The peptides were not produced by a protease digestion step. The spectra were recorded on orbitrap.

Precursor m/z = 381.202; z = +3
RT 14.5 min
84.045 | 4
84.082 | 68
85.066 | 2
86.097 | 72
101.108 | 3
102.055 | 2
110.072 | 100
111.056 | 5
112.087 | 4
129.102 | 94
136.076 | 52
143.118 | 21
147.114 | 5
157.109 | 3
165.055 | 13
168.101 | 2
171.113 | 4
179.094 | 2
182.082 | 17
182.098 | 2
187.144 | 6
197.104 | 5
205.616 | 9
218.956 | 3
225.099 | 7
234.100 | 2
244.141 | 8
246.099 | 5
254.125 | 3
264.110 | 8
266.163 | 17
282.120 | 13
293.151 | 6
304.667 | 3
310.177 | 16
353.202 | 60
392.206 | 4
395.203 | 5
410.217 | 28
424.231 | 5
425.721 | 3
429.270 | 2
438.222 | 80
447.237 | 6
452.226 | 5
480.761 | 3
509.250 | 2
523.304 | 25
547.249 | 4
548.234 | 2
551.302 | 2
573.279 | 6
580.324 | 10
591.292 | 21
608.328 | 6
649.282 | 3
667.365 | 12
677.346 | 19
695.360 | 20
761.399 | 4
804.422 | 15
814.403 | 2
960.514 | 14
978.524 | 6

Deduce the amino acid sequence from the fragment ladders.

Converting the precursor at m/z 381.202 (3+) to neutral mass gives 1140.584 Da.

The y-ion series, read from the C-terminus, with a start of 19.018 (water plus a proton):
y1 182.082: +163.064 = Y
y2 310.177: +128.095 = K
y3 447.237: +137.060 = H
y5 591.292: +144.055 = a mass that would fit G + S
y7 761.399: +170.107 = a mass that would fit A + V, or G + L/I
Last y ion to MH+: 380.19 = a gap (residues unknown)

b ladder, starting at 1.007 for a proton, read from the N-terminus:
b2 244.141: +243.134 = a mass that would fit D + K, or R + S
b4 438.222: +194.081 = a mass that would fit G + H
b5 551.302: +113.080 = L/I
b6 608.328: +57.026 = G
b7 695.360: +87.032 = S
b9 960.514: +265.154 = a mass that would fit H + K
From the end of the b ladder to the whole peptide (MH+, less water): 163.07 = Y

The complement of y 761.399 lies 137.06 from b 244.141: H
The complement of y 761.399 lies 57.02 from b 438.222: G

Reading, N- to C-terminus: [243.134 Da]HGLGSHKY (unresolved stretches are given as masses). Any L could be I.

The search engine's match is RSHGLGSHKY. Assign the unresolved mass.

Gap 243.134 -> RS (243.133)
Peptide mass: 1140.579 Da (calculated).

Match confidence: very strong
Peak assignments: K-NH3 immonium = 84.082; L/I immonium = 86.097; K immonium = 101.108; H immonium = 110.072; R-NH3 immonium = 112.087; Y immonium = 136.076; int(GL-CO) = 143.118; int(GL) = 171.113; y1 = 182.082; b3-H2O(2+) = 182.098; int(SH-CO) = 197.104; int(SH) = 225.099; b2 = 244.141; int(SHG-H2O) = 264.110; int(HK) = 266.163; int(SHG) = 282.120; y2-NH3 = 293.151; b6(2+) = 304.667; y2 = 310.177; a3 = 353.202; int(SHGL) = 395.203; int(GSHK) = 410.217; b4 = 438.222; y3 = 447.237; b9(2+) = 480.761; b5 = 551.302; y5-H2O = 573.279; y5 = 591.292; b6 = 608.328; a7 = 667.365; b7-H2O = 677.346; b7 = 695.360; y7 = 761.399; b8-H2O = 814.403; b9 = 960.514